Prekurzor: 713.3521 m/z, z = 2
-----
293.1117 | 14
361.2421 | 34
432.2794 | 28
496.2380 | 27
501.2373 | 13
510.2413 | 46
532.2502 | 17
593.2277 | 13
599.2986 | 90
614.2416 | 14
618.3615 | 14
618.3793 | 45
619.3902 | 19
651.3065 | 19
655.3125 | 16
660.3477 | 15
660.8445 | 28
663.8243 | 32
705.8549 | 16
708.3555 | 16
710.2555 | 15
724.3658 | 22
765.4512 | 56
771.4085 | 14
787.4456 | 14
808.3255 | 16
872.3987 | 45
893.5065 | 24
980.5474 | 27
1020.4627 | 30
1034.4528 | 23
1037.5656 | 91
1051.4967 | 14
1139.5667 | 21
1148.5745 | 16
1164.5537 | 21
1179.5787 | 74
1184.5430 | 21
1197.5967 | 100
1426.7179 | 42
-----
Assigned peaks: 361.2421 y3 | 432.2794 y4 | 618.3793 y6 | 765.4512 y7 | 893.5065 y8 | 980.5474 y9 | 1037.5656 y10 | 1197.5967 y11 | 599.2986 y11++ | 663.8243 y12++ | 808.3255 b7 | 1179.5787 y11-H2O | 655.3125 y12-NH3++
Plausible peptides:
#1 VEC[+57.0215]GSQFSVALTK, confident
Calculated mass: 1424.6970 Da
Precursor error: -5.1 ppm
Explained intensity: 53%
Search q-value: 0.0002
Observed mass: 1424.690 Da

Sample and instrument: Sample origin: Homo sapiens. The study asks which C-terminal tail residues of glucagon-family class B1 GPCRs (GCGR, GIPR, GLP-1R) become phosphorylated after agonist stimulation. In this bottom-up dataset, HEK293-derived cells transiently expressing FLAG-tagged GCGR or GIPR were stimulated for 10 min with 1 µM native peptide agonist or DMSO vehicle. In a further GCGR experiment, cells were treated with a biotinylated agonist or antagonist and the receptor was enriched on streptavidin. Receptors were immunoprecipitated or enriched and digested with trypsin for phosphopeptide quantification. Digest: trypsin.